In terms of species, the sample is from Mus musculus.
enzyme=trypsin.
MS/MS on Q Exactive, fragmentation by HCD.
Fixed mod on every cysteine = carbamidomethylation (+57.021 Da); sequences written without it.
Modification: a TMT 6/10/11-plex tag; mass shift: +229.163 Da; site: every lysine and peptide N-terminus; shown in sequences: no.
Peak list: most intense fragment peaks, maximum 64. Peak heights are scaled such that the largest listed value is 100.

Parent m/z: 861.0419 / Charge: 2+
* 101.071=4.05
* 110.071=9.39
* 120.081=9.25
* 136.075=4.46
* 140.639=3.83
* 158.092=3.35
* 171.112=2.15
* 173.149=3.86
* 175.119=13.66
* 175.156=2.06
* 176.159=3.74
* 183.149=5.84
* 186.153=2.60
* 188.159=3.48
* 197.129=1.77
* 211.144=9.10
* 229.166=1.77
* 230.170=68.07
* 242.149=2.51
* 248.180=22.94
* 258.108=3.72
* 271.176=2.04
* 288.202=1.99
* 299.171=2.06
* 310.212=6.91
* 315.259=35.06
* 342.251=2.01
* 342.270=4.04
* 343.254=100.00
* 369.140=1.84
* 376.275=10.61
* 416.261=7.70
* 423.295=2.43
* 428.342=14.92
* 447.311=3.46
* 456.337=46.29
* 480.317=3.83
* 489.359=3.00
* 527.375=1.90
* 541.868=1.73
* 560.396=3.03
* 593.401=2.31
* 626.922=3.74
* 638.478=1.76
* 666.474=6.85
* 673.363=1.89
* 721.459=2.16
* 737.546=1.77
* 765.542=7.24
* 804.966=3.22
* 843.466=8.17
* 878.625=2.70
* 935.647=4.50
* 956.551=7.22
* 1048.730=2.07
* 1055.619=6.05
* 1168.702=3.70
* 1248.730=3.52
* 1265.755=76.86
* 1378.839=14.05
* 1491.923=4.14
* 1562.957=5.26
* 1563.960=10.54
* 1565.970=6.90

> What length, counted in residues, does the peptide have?
It contains 13 residues.

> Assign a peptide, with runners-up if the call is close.
LIPLVLGLQEQLR
Estimated probability: 90%

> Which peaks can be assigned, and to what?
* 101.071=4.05 Q immonium
* 110.071=9.39 none
* 120.081=9.25 none
* 136.075=4.46 none
* 140.639=3.83 none
* 158.092=3.35 y1-17
* 171.112=2.15 internal LG
* 173.149=3.86 none
* 175.119=13.66 y1
* 175.156=2.06 none
* 176.159=3.74 none
* 183.149=5.84 internal IP-28
* 186.153=2.60 none
* 188.159=3.48 none
* 197.129=1.77 none
* 211.144=9.10 internal IP
* 229.166=1.77 none
* 230.170=68.07 intact tag
* 242.149=2.51 internal LQ
* 248.180=22.94 none
* 258.108=3.72 internal QE
* 271.176=2.04 y2-17
* 288.202=1.99 y2
* 299.171=2.06 internal GLQ
* 310.212=6.91 internal PLV
* 315.259=35.06 a1
* 342.251=2.01 none
* 342.270=4.04 none
* 343.254=100.00 b1
* 369.140=1.84 none
* 376.275=10.61 none
* 416.261=7.70 y3
* 423.295=2.43 internal IPLV
* 428.342=14.92 a2
* 447.311=3.46 none
* 456.337=46.29 b2
* 480.317=3.83 internal PLVLG
* 489.359=3.00 none
* 527.375=1.90 none
* 541.868=1.73 none
* 560.396=3.03 none
* 593.401=2.31 internal PLVLGL
* 626.922=3.74 none
* 638.478=1.76 a4
* 666.474=6.85 b4
* 673.363=1.89 y5
* 721.459=2.16 none
* 737.546=1.77 a5
* 765.542=7.24 b5
* 804.966=3.22 none
* 843.466=8.17 y7
* 878.625=2.70 b6
* 935.647=4.50 b7
* 956.551=7.22 y8
* 1048.730=2.07 b8
* 1055.619=6.05 y9
* 1168.702=3.70 y10
* 1248.730=3.52 y11-17
* 1265.755=76.86 y11
* 1378.839=14.05 y12
* 1491.923=4.14 none
* 1562.957=5.26 none
* 1563.960=10.54 none
* 1565.970=6.90 none

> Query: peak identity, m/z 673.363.
Peak at m/z 673.363, assigned y5: the last 5 residues (QEQLR), charge 1+.